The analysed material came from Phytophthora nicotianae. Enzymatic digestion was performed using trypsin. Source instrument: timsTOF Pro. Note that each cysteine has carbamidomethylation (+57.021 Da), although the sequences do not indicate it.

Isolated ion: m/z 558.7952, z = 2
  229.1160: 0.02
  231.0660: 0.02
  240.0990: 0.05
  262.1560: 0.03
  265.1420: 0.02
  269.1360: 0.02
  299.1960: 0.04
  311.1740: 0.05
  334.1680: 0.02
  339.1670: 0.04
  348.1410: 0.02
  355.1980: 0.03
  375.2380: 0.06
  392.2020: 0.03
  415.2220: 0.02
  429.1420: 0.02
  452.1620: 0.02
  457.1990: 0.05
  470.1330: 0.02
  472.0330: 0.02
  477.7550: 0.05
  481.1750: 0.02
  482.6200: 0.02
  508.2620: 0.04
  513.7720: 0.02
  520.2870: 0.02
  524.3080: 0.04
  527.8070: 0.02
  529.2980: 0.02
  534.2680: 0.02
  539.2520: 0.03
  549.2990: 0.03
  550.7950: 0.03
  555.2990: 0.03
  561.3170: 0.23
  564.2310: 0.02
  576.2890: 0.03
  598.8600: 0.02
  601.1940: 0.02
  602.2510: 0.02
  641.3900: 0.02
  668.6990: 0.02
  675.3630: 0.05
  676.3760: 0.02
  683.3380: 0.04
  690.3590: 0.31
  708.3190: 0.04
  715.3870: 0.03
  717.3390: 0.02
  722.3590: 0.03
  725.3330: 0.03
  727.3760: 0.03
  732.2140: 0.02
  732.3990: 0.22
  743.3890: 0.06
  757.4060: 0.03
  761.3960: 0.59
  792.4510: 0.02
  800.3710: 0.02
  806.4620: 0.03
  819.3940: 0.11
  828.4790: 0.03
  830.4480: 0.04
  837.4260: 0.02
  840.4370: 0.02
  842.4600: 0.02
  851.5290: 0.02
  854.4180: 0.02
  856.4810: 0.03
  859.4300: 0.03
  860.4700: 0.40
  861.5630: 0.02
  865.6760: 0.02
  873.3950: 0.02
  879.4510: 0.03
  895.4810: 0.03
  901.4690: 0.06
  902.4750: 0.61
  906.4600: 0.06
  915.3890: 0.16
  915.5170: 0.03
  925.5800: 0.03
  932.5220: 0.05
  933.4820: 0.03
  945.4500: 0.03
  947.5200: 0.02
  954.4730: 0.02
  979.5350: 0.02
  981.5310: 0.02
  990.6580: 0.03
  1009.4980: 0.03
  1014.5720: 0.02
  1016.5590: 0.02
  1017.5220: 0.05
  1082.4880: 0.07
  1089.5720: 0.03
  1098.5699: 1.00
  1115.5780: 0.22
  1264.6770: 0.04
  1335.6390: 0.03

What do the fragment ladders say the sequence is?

The precursor ion at m/z 558.7952 carries charge 2+, so its neutral mass is 1115.576 Da.

y-ion ladder, read starting at the C-terminus, from H2O plus a proton (19.018):
y2 262.1560: +243.1382 = a gap consistent with D + K, or R + S
y3 375.2380: +113.0820 = L/I
y4 561.3170: +186.0790 = W
y5 690.3590: +129.0420 = E
y6 761.3960: +71.0370 = A
y7 860.4700: +99.0740 = V
What is left from the last y ion to MH+: 256.11 = tentatively Q + Q

These singly charged ions give only part of the sequence: [256.11]VAEWL[243.1382]. Each L may be isoleucine.

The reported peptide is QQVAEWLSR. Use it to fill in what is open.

Gap 256.11 -> QQ (256.117)
Gap 243.1382 -> SR (243.133)
Peptide mass: 1115.572 Da (calculated).

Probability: 0.99
Annotated peaks: {"761.3960": "y6", "860.4700": "y7", "690.3590": "y5", "561.3170": "y4", "743.3890": "y6-H2O", "375.2380": "y3", "240.0990": "b2-NH3", "339.1670": "b3-NH3", "725.3330": "b6-NH3", "539.2520": "b5-NH3", "262.1560": "y2", "842.4600": "y7-H2O", "837.4260": "b7-H2O"}